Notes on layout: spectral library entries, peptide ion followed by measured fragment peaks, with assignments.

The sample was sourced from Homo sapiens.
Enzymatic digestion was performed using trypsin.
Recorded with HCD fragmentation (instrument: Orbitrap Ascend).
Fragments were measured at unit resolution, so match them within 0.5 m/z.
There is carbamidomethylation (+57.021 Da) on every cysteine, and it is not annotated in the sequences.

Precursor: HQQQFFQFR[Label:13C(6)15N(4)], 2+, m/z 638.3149
m/z 155.09, Int. 20 | m/z 170.96, Int. 5 | m/z 185.12, Int. 9 y1 | m/z 239.01, Int. 5 | m/z 240.12, Int. 5 | m/z 248.09, Int. 7 b2-H2O | m/z 249.10, Int. 22 b2-NH3 | m/z 266.11, Int. 28 b2 |
m/z 276.20, Int. 11 | m/z 283.71, Int. 6 | m/z 332.18, Int. 8 y2 | m/z 351.20, Int. 5 | m/z 358.06, Int. 5 | m/z 359.13, Int. 6 | m/z 368.12, Int. 7 | m/z 376.18, Int. 15 b3-H2O |
m/z 377.16, Int. 5 | m/z 423.16, Int. 5 | m/z 445.25, Int. 6 | m/z 460.22, Int. 8 y3 | m/z 522.13, Int. 6 b4 | m/z 544.05, Int. 5 | m/z 560.72, Int. 16 | m/z 607.26, Int. 31 y4 |
m/z 616.50, Int. 5 | m/z 620.79, Int. 52 | m/z 629.56, Int. 12 precursor-H2O++ | m/z 641.27, Int. 5 a5 | m/z 670.46, Int. 5 | m/z 754.46, Int. 21 y5 | m/z 816.35, Int. 5 b6 | m/z 865.48, Int. 7 y6-NH3 |
m/z 882.47, Int. 31 y6 | m/z 992.57, Int. 8 y7-H2O | m/z 993.48, Int. 10 y7-NH3 | m/z 1010.54, Int. 100 y7 | m/z 1011.48, Int. 5 y7 isotope | m/z 1120.55, Int. 10 y8-H2O | m/z 1121.61, Int. 8 | m/z 1138.64, Int. 54 y8
Confidence: very high

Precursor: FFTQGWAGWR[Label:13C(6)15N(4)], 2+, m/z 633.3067
m/z 129.16, Int. 24 | m/z 136.12, Int. 18 | m/z 137.14, Int. 14 | m/z 143.15, Int. 35 | m/z 159.03, Int. 14 immonium W | m/z 185.11, Int. 22 y1 | m/z 199.09, Int. 19 | m/z 211.22, Int. 19 |
m/z 227.12, Int. 22 | m/z 230.07, Int. 14 | m/z 233.06, Int. 24 | m/z 242.08, Int. 20 | m/z 244.09, Int. 22 | m/z 261.09, Int. 22 | m/z 267.11, Int. 57 a2 | m/z 295.07, Int. 18 b2 |
m/z 332.20, Int. 17 | m/z 341.12, Int. 15 | m/z 374.15, Int. 40 | m/z 426.36, Int. 15 | m/z 428.14, Int. 22 y3 | m/z 446.45, Int. 14 | m/z 459.38, Int. 18 | m/z 499.29, Int. 28 y4 |
m/z 517.26, Int. 17 | m/z 519.38, Int. 14 | m/z 534.19, Int. 17 | m/z 562.26, Int. 14 | m/z 615.57, Int. 18 | m/z 624.44, Int. 17 precursor-H2O++ | m/z 685.41, Int. 22 y5 | m/z 697.21, Int. 14 |
m/z 731.40, Int. 15 | m/z 742.42, Int. 100 y6 | m/z 747.39, Int. 19 | m/z 787.70, Int. 20 | m/z 805.56, Int. 29 | m/z 842.79, Int. 18 | m/z 870.47, Int. 45 y7 | m/z 971.54, Int. 91 y8
Confidence: very high

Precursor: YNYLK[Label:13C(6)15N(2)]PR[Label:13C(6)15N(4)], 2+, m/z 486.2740
m/z 136.08, Int. 100 | m/z 137.13, Int. 18 | m/z 147.11, Int. 11 | m/z 185.04, Int. 42 y1 | m/z 185.98, Int. 13 | m/z 187.18, Int. 25 | m/z 231.04, Int. 11 | m/z 232.05, Int. 18 |
m/z 233.12, Int. 26 | m/z 244.14, Int. 12 | m/z 250.10, Int. 13 a2 | m/z 278.06, Int. 47 b2 | m/z 282.16, Int. 38 y2 | m/z 284.19, Int. 14 | m/z 347.71, Int. 17 y5++ | m/z 352.52, Int. 13 |
m/z 362.11, Int. 12 | m/z 383.25, Int. 13 | m/z 396.12, Int. 17 | m/z 404.74, Int. 25 y6++ | m/z 418.25, Int. 35 y3 | m/z 441.20, Int. 20 b3 | m/z 468.37, Int. 14 | m/z 477.60, Int. 14 |
m/z 494.36, Int. 11 | m/z 511.38, Int. 39 | m/z 512.37, Int. 26 | m/z 513.48, Int. 17 | m/z 531.37, Int. 80 y4 | m/z 610.41, Int. 16 | m/z 611.48, Int. 17 | m/z 612.40, Int. 23 |
m/z 694.50, Int. 93 y5 | m/z 695.39, Int. 11 y5 isotope | m/z 740.45, Int. 15 | m/z 741.42, Int. 17 | m/z 757.45, Int. 24 | m/z 791.47, Int. 14 y6-NH3 | m/z 808.52, Int. 47 y6 | m/z 819.48, Int. 21
Confidence: very high